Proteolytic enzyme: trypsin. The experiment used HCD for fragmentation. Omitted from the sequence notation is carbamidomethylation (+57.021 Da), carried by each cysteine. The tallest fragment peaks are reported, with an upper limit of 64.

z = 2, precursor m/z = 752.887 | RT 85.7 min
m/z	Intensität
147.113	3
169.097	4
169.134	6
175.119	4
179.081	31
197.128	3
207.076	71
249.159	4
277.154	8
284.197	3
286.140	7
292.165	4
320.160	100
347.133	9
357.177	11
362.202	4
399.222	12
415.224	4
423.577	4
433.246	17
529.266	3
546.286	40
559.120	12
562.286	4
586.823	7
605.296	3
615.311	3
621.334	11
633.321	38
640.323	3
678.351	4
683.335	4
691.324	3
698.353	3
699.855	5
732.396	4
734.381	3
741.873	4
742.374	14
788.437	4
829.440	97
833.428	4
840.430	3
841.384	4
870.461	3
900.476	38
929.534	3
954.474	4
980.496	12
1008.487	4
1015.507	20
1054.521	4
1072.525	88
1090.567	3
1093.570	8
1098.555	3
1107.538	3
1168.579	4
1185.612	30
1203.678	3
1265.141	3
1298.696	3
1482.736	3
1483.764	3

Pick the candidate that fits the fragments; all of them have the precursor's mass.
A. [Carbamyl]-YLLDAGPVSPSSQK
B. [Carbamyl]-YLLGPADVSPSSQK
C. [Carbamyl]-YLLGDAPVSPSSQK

Selected: C, [Carbamyl]-YLLGDAPVSPSSQK.

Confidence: very high, 99%
Assignments:
mz,ion
147.113,y1
362.202,y3
546.286,y5
633.321,y6
732.396,y7
829.440,y8
415.224,y8^2
900.476,y9
1015.507,y10
1072.525,y11
1185.612,y12
1298.696,y13
207.076,b1
320.160,b2
433.246,b3
605.296,b5
529.266,y5-17
615.311,y6-18
1054.521,y11-18
1168.579,y12-17
179.081,a1
292.165,a2
169.097,internal AP
169.134,internal PV-28
197.128,internal PV
284.197,internal LLG
286.140,internal LGD
357.177,internal LGDA
399.222,internal LLGD